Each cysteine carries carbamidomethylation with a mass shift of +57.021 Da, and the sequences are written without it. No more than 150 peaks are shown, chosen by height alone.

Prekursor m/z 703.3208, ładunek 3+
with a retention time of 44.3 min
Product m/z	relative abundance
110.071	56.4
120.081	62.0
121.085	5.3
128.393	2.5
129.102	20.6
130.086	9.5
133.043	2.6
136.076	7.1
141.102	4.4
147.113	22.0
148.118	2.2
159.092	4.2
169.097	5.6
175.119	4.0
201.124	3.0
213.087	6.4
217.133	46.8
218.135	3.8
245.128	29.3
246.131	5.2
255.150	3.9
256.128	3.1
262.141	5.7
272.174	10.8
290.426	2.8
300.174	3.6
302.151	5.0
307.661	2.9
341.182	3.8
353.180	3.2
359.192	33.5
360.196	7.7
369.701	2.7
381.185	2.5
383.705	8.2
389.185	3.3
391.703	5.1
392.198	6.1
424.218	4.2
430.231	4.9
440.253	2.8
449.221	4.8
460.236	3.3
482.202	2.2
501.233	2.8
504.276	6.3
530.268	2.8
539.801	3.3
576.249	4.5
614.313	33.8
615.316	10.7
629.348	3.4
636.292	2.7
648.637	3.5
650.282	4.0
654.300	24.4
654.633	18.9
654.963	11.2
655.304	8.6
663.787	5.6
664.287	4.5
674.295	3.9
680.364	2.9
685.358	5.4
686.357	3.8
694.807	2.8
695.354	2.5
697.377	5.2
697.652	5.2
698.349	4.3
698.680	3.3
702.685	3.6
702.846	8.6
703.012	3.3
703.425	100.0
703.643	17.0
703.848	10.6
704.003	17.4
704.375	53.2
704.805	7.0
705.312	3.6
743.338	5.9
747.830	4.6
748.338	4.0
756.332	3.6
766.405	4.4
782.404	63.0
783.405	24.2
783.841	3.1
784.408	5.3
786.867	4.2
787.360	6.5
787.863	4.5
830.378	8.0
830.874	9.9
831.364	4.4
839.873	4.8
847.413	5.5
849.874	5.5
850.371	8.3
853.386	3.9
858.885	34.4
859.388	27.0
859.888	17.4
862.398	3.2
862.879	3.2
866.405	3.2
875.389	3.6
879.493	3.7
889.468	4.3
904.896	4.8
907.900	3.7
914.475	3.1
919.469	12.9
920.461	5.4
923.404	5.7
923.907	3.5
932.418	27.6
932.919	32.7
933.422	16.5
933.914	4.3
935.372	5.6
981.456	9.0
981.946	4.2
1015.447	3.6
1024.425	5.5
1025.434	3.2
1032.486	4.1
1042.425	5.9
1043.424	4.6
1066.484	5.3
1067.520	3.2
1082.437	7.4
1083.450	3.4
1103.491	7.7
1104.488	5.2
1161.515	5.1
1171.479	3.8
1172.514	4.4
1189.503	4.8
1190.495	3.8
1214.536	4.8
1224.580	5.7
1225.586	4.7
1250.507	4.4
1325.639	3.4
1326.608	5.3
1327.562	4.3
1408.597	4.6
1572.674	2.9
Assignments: 782.404 is y8, 120.081 is immonium F, 110.071 is immonium H, 217.133 is a2, 858.885 is y17++, 614.313 is y6, 359.192 is y3, 932.919 is y18++ iso1, 245.128 is b2, 932.418 is y18++, 859.388 is y17++ iso1, 654.300 is y19+++, 783.405 is y8 iso1, 147.113 is y1, 129.102 is y1-H2O, 654.633 is y19+++ iso1, 859.888 is y17++ iso2, 933.422 is y18++ iso2, 919.469 is y9, 654.963 is y19+++ iso2, 615.316 is y6 iso1, 830.874 is b16-H2O++, 130.086 is y1-NH3, 850.371 is y17-NH3++, 830.378 is y16++, 360.196 is y3 iso1, 787.360 is b15-H2O++, 213.087 is int PD, 392.198 is b3, 743.338 is y14++, 1042.425 is b10, 923.404 is y18-H2O++, 262.141 is y2, 663.787 is b12++, 169.097 is int PA, 849.874 is y17-H2O++, 1024.425 is b10-H2O, 685.358 is y7, 784.408 is y8 iso2, 121.085 is immonium F iso1, 697.652 is parent-NH3+++, 246.131 is b2 iso1, 391.703 is y8++, 302.151 is int PFG, 430.231 is y4, 1189.503 is b11, 449.221 is b4, 839.873 is b16++, 1043.424 is b10 iso1, 747.830 is b14++, 664.287 is b12++ iso1, 787.863 is b15-H2O++ iso1, 141.102 is int PA-CO, 786.867 is y15++, 424.218 is int PAPSA, 748.338 is b14++ iso1, 218.135 is a2 iso1, 341.182 is y3-H2O, 686.357 is y7 iso1, 1171.479 is b11-H2O, 875.389 is b17++, 923.907 is y18-H2O++ iso1, 1325.639 is y13, 389.185 is int PFGS, 460.236 is y9++, 353.180 is int PAPS, 1025.434 is b10-H2O iso1, 256.128 is int APS, 307.661 is y6++, 133.043 is immonium C(cam), 148.118 is y1 iso1
Possible peptides:
#1 FPFGSSCTGTFHPAPSAPDK	98%
Bonds covered: 16 of 19
From protein: Protein bassoon (Bsn, O88737)
Organism: Mus musculus
Neutral mass: 2106.941 Da

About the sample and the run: The study covers Homo sapiens and Mus musculus. The sample: strain: C57BL/6; material: cerebellum; genotype: wild type; extract: whole tissue lysate (8 M urea); method: Orbitrap Exploris 480. For digestion, trypsin was used. Acquired with HCD fragmentation.